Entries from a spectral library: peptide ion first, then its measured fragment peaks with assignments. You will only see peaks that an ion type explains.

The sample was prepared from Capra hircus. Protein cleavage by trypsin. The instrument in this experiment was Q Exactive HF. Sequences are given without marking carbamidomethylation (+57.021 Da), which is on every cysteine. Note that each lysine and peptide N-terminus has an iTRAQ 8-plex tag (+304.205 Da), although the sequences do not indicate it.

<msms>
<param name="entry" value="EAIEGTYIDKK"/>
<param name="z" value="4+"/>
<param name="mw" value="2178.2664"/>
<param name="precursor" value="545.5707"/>
<masses>102.055 136.076 434.251 442.309 451.313 477.291 499.823 505.288 556.363 590.378 618.373 637.897 716.933 747.417 804.439 887.469</masses>
<heights>2893 6655 7017 2485 2559 1268 2676 10000 1920 867 3250 587 540 1211 903 1002</heights>
<assignment>"imm E" "imm Y" "b1" "y2²⁺" "y1" "a2" "y3²⁺" "b2" "y4²⁺" "a3" "b3" "y5²⁺" "y7²⁺" "b4" "b5" "b6-H2O"</assignment>
</msms>
Est. probability: 99%